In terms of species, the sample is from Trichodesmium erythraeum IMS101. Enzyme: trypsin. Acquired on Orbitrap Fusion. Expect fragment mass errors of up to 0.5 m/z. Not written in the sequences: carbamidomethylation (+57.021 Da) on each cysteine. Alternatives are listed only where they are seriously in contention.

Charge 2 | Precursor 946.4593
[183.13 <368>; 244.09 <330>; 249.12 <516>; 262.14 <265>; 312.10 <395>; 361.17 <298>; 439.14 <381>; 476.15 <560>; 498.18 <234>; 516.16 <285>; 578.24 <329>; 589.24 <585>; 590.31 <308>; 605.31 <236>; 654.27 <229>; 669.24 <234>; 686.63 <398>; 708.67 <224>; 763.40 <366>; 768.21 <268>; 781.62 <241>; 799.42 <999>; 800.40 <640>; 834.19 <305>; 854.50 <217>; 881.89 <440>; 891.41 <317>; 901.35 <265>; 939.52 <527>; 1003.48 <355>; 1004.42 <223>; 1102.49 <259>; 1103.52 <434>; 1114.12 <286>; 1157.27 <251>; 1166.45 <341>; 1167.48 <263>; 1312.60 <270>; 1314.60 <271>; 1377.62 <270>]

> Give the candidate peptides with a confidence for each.
- ADQNSPIYGM[+15.9949]PILDVDK (firm, 99%)

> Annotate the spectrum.
y2-H2O at 244.09; y2 at 262.14; y3 at 361.17; y4 at 476.15; b5-H2O at 498.18; b5 at 516.16; y5 at 589.24; y7 at 799.42; y7 13C at 800.40; y9 at 1003.48; y9 13C at 1004.42; y10 at 1166.45; y10 13C at 1167.48